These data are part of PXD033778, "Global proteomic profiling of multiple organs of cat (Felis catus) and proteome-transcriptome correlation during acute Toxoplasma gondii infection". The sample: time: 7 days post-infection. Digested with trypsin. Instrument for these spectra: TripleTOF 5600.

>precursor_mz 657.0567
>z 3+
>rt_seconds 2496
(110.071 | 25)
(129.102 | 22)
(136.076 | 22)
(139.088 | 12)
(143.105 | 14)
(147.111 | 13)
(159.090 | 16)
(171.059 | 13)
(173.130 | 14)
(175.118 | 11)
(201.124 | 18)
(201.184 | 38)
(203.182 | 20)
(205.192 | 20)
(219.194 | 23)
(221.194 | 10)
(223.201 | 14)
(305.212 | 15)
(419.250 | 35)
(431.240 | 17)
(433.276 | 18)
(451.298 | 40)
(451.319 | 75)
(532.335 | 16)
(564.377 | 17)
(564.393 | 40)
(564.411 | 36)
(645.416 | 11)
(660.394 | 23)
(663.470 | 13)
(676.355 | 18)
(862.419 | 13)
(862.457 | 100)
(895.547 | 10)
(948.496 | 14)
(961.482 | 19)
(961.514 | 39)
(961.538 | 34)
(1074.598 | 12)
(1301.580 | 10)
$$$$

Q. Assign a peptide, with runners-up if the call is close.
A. {"[iTRAQ8plex]-NLQSDVLMTVIK[iTRAQ8plex]": "99%"}

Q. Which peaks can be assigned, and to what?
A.
305.212,whole tag
419.250,b1
451.319,y1
532.335,b2
564.411,y2
660.394,b3
663.470,y3
862.457,b5
895.547,y5
961.514,b6
1074.598,b7

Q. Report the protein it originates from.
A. RNA helicase (DHX36, A0ABI7WSS7), residues 344 to 355.

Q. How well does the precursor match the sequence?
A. The expected m/z is 657.0586, making the error -2.9 ppm.

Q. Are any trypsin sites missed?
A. None were missed.